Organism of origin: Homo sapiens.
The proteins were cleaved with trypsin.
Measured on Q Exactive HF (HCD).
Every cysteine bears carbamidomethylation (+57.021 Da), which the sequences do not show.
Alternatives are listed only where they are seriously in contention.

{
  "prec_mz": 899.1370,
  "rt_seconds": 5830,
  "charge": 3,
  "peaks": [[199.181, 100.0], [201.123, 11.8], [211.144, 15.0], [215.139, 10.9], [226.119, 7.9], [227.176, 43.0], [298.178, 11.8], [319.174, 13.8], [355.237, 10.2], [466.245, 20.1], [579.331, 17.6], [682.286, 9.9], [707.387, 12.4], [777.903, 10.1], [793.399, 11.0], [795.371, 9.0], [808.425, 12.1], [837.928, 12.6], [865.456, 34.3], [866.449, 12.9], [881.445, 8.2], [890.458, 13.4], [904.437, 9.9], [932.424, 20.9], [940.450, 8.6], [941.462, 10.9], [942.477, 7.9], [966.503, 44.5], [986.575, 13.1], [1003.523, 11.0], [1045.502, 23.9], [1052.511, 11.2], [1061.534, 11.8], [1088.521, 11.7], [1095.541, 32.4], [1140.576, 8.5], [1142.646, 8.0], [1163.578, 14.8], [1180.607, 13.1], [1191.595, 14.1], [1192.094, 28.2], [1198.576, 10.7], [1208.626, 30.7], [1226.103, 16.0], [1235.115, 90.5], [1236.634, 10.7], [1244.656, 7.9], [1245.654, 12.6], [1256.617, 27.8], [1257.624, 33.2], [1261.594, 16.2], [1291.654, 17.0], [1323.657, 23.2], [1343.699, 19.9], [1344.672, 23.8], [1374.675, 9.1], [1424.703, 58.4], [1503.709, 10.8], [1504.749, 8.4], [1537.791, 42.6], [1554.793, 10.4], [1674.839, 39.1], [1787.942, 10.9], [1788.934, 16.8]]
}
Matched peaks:
y(3)	319.17
y(4)	466.25
y(5)	579.33
y(6)	707.39
y(7)	808.43
y(8)	865.46
y(9)	966.50
y(10)	1095.54
y(11)	1208.63
y(12)	1323.66
y(13)	1424.70
y(14)	1537.79
y(15)	1674.84
y(15)²⁺	837.93
y(16)	1787.94
y(18)²⁺	1003.52
y(22)²⁺	1191.60
y(23)²⁺	1235.12
y(24)²⁺	1291.65
b(2)	227.18
y(19)-NH3²⁺	1052.51
y(23)-H2O²⁺	1226.10
b(11)-H2O	1140.58
b(22)-NH3²⁺	1180.61
a(2)	199.18
internal LS	201.12
internal LT	215.14
y(22)²⁺ M+1	1192.09
y(16) M+1	1788.93
Peptide call: ILSGGFDFALHLTDLETGTQLFSGR - near certain, 99%
Modified residues: none | Chemical formula: C122H187N31O38 | Calculated monoisotopic mass: 2694.3653 Da | Mass error: +8.8 ppm | Bonds covered: 18 of 24 | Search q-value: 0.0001 | Protein: WD repeat-containing protein 25 (WDR25, Q64LD2) | Position in protein: 307-331 | Taxon: Homo sapiens | Measured neutral mass: 2694.389 Da | Residues whose order the peaks leave open: G4-D7, F8-A9, S23-R25